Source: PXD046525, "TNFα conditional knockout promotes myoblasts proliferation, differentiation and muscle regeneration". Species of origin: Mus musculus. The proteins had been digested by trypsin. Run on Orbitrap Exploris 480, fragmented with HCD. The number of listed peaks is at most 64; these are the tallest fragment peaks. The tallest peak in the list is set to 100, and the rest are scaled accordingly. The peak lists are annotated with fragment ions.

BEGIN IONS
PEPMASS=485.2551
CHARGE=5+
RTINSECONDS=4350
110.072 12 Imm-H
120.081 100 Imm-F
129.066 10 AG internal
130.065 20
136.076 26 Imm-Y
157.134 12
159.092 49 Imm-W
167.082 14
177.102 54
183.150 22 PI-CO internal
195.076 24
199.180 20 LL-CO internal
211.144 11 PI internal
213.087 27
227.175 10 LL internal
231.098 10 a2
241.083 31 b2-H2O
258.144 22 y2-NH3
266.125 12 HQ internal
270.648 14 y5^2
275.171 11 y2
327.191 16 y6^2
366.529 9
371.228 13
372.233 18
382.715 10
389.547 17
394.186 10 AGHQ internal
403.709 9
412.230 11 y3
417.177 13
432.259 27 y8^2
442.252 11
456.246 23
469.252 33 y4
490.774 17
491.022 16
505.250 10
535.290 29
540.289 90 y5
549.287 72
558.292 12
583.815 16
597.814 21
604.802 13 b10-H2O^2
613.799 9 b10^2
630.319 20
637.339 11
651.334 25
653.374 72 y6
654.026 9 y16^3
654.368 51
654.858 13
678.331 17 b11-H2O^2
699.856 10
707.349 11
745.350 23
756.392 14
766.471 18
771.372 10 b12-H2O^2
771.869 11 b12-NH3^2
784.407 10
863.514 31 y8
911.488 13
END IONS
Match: EEGFPIRPHYFWPLLAGHQK (very likely)
Modified residues: none
Elemental formula: C117H164N30O27
Matched intensity: 51%
Bond coverage: 8 of 19
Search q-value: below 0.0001
Residues whose order the peaks leave open: E1-F4, P5-Y10, F11-W12, P13-L14, Q19-K20